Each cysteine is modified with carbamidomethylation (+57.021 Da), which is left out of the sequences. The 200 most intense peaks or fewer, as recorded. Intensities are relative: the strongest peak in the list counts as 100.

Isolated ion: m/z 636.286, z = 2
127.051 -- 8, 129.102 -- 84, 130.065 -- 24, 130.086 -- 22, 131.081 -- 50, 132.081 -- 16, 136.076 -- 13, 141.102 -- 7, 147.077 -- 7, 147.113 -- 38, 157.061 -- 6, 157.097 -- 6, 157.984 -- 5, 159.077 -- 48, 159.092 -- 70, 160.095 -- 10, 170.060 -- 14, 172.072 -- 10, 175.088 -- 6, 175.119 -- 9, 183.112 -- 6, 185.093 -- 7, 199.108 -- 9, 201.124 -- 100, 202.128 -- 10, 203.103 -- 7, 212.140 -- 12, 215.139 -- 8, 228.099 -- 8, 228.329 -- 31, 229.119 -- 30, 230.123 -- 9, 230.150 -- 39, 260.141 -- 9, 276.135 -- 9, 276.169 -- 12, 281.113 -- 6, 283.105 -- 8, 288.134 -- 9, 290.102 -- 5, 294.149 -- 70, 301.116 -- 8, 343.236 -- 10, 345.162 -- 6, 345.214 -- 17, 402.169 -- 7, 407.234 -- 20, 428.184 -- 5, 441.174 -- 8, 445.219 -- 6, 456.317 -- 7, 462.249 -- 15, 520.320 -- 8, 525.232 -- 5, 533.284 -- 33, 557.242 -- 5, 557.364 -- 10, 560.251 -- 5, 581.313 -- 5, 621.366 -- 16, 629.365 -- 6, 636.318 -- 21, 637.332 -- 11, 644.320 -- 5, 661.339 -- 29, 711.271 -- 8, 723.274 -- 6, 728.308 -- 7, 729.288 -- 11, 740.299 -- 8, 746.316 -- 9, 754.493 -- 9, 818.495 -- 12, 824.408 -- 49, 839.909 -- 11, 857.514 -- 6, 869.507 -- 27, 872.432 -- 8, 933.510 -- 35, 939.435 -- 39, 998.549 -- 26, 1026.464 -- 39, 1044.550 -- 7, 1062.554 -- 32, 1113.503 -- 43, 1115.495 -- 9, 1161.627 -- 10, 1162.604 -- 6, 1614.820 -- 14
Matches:
#1 SASSDYQAWTR 0.99
Modifications: none
Calculated monoisotopic mass: 1270.5578 Da
Backbone bonds with an ion: 9 of 10
From protein: Tfp pilus assembly protein PilX (NCTC10529_01296, A0AAX2J3V8)
Location: 109-119
Species: Kingella kingae
Measured neutral mass: 1270.557 Da
Order taken from the database: S1-A2
Peak assignments:
mz,ion
131.081,a2
136.076,imm(Y)
159.077,b2
159.092,imm(W)
160.095,imm(W) isotope
175.119,y1
228.099,b3-H2O
276.169,y2
290.102,int. SSD
445.219,y3-NH3
462.249,y3
533.284,y4
644.320,y5-NH3
661.339,y5
824.408,y6
939.435,y7
1026.464,y8
1113.503,y9

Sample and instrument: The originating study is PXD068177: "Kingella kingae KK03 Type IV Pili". The sample originates from Kingella kingae PYKK081. Sample conditions: strain: KK03; genotype: wild type; material: purified type IV pili; medium: chocolate agar. The peptides result from digestion with trypsin. Instrument used: Orbitrap Exploris 480.